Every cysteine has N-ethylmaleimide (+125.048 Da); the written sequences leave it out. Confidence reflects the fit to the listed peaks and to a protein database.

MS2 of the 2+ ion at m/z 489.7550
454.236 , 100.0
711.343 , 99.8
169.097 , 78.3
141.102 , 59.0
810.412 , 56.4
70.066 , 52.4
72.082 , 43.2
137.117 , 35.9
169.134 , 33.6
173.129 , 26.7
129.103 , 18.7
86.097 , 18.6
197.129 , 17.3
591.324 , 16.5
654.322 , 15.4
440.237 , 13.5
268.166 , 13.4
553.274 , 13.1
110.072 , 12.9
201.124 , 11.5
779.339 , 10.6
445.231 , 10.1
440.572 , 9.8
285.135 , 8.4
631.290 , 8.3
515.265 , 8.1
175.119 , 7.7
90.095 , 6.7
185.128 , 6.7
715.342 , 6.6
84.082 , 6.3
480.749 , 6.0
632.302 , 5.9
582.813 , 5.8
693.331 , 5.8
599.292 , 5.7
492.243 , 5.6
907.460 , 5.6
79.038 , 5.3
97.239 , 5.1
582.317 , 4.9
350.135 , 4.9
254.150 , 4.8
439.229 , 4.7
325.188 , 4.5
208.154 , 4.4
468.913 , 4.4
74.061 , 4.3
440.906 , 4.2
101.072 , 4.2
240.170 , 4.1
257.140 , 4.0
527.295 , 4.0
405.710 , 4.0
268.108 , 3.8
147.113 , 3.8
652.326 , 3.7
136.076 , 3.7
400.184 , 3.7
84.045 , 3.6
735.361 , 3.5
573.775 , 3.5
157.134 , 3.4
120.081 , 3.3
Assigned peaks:
175.119	y1
439.229	y3
553.274	y4
654.322	y5
711.343	y6
810.412	y7
405.710	y7^2
907.460	y8
454.236	y8^2
169.097	b2
268.166	b3
325.188	b4
693.331	y6-H2O
445.231	y8-H2O^2
141.102	a2
240.170	a3
480.749	prec-H2O^2
169.134	internal-PV-CO
197.129	internal-PV
254.150	internal-PVG
632.302	internal-PVGTNY
70.066	imm. P
72.082	imm. V
74.061	imm. T
136.076	imm. Y
Possible identities:
1. APVGTNYTR | 99%
Formula: C42H67N13O14 | Monoisotopic mass: 977.4930 Da | Cleavages seen: 7 of 8 | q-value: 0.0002 | From protein: Drebrin-like protein (Abp1, Q9VU84) | Protein's organism: Drosophila melanogaster | Neutral mass: 977.495 Da | Stretches of unproven order: Y7-T8

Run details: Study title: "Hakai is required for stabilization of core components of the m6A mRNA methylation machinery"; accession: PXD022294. The sample was taken from Drosophila melanogaster. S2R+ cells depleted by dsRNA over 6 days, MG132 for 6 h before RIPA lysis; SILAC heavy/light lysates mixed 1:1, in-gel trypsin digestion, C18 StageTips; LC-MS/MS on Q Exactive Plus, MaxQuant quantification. Experimental condition: strain: S2R+; material: cells; silac mix: Hakai knockdown (heavy) vs lacZ control knockdown (light), forward. Digestion enzyme: trypsin. Peptides were fragmented with HCD and the spectra were recorded on Q Exactive Plus.